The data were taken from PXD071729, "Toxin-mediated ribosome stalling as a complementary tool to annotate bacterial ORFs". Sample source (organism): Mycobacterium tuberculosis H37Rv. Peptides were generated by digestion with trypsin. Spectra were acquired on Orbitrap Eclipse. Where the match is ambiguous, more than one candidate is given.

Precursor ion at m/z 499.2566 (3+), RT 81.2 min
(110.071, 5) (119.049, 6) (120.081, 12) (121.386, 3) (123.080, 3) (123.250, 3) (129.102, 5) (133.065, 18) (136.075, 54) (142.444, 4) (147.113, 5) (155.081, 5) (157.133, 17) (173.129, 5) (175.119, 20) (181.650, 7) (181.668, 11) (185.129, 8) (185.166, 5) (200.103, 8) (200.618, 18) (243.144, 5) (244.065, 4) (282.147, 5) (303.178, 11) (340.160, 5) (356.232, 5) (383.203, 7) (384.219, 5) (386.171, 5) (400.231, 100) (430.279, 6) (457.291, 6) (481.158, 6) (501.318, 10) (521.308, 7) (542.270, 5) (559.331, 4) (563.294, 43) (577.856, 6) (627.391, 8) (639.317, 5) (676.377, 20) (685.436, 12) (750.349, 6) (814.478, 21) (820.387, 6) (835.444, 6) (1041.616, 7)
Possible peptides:
1) AGAALDYSALYPAGR (confidence 0.99)
Mods: none
Matched intensity: 54%
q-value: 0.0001
Protein match: Probable multifunctional mycocerosic acid synthase membrane-associated Mas (mas, I6Y231)
Location: 848-862
Neutral mass: 1494.748 Da
Residues the ladder does not order: A1-A3, A4-L5, D6-A9, A13-G14
Peak assignments:
175.119	y1
303.178	y3
400.231	y4
200.618	y4++
563.294	y5
282.147	y5++
676.377	y6
200.103	b3
384.219	b5
820.387	b9
383.203	y4-NH3
356.232	a5
136.075	immonium Y
Probably co-isolated: AIEAIAAALR, 2+, precursor 499.80. Ions: b2 185.129, y4 430.279, y5 501.318, y7 685.436, y8 814.478